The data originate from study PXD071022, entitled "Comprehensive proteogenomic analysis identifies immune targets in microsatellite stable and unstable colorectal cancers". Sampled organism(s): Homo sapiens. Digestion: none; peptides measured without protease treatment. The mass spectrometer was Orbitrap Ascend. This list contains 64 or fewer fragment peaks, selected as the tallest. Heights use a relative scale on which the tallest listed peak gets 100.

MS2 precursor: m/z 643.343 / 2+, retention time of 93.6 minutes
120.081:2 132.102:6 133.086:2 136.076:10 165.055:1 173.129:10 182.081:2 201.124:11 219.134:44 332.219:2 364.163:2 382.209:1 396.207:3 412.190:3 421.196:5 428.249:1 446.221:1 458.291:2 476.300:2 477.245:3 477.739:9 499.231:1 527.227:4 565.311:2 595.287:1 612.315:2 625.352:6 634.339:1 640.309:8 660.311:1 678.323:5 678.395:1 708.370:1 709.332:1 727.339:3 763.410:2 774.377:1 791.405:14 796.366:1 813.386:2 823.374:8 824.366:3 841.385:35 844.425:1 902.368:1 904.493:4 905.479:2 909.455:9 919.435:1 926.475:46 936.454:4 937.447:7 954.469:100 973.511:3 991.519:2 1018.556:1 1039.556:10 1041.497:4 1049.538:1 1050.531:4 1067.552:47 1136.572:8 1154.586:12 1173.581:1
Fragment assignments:
* 132.10 = y1 +L
* 219.13 = y2 +S
* 332.22 = y3 +I
* 527.23 = b4
* 640.31 = b5 +I
* 727.34 = b6 +S
* 841.39 = b7 +N
* 421.20 = b7^2
* 954.47 = b8 +I
* 477.74 = b8^2
* 1067.55 = b9 +I
* 1154.59 = b10 +S
* 201.12 = y2-18
* 709.33 = b6-18
* 823.37 = b7-18
* 824.37 = b7-17
* 412.19 = b7-18^2
* 936.45 = b8-18
* 937.45 = b8-17
* 1049.54 = b9-18
* 1050.53 = b9-17
* 1136.57 = b10-18
* 499.23 = a4
* 612.32 = a5
* 813.39 = a7
* 926.48 = a8
* 1039.56 = a9
* 634.34 = parent-18^2
* 364.16 = int. PEH
* 428.25 = int. ISNI
* 477.25 = int. PEHI
* 678.32 = int. PEHISN
* 136.08 = Y immonium
Proposed sequence: YPEHISNIISL
Confidence in the match: 99%
Formula: C59H92N14O18; Monoisotopic mass: 1284.6714 Da; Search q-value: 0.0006; Protein match: NFX1-type zinc finger-containing protein 1 (ZNFX1, Q9P2E3); Species: Homo sapiens; Order taken from the database: Y1-H4